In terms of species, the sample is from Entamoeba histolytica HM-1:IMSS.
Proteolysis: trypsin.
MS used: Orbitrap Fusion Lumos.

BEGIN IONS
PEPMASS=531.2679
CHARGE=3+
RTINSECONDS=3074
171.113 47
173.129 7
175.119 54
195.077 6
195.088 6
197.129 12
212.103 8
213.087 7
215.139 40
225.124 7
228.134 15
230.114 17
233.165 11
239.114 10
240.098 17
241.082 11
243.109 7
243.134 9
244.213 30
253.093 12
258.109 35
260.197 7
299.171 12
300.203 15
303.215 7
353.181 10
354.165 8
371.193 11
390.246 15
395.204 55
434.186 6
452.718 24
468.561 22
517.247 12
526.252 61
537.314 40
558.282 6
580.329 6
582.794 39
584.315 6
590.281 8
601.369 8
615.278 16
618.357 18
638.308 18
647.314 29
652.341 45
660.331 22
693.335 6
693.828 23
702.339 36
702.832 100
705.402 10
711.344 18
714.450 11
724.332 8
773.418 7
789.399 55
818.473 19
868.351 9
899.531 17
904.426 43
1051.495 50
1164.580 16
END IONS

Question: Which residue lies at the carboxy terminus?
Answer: Arginine, symbol R.

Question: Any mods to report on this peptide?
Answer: Negative.

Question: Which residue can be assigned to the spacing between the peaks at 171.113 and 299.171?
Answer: The spacing of 128.058 matches glutamine (Q), whose residue mass is 128.059.

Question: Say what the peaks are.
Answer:
| m/z | ion |
|---|---|
| 175.119 | y_1 +R |
| 303.215 | y_2 +K |
| 390.246 | y_3 +S |
| 537.314 | y_4 +F |
| 652.341 | y_5 +D |
| 789.399 | y_6 +H |
| 395.204 | y_6^2+ |
| 904.426 | y_7 +D |
| 452.718 | y_7^2+ |
| 1051.495 | y_8 +F |
| 526.252 | y_8^2+ |
| 1164.580 | y_9 +I |
| 582.794 | y_9^2+ |
| 647.314 | y_10^2+ +E |
| 711.344 | y_11^2+ +Q |
| 171.113 | b_2 +AV |
| 299.171 | b_3 +Q |
| 517.247 | y_8-H2O^2+ |
| 638.308 | y_10-H2O^2+ |
| 702.339 | y_11-H2O^2+ |
| 702.832 | y_11-NH3^2+ |
| 215.139 | int EI-CO |
| 225.124 | int EI-H2O |
| 228.134 | int VQ |
| 230.114 | int QE-CO |
| 240.098 | int QE-H2O |
| 243.134 | int EI |
| 253.093 | int DH |
| 258.109 | int QE |
| 353.181 | int QEI-H2O |
| 371.193 | int QEI |

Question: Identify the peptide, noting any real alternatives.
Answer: {"AVQEIFDHDFSKR": 0.99}

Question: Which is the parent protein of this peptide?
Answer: PPi-type phosphoenolpyruvate carboxykinase 2 (PEPCK2, C4M1E4), residues 516 to 528.

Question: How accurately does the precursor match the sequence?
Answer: The computed m/z is 531.2670; the error is therefore +1.8 ppm.

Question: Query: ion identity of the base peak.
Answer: m/z 702.832 is identified as y_11-NH3^2+, representing the last 11 residues (QEIFDHDFSKR), charge 2+ after loss of ammonia.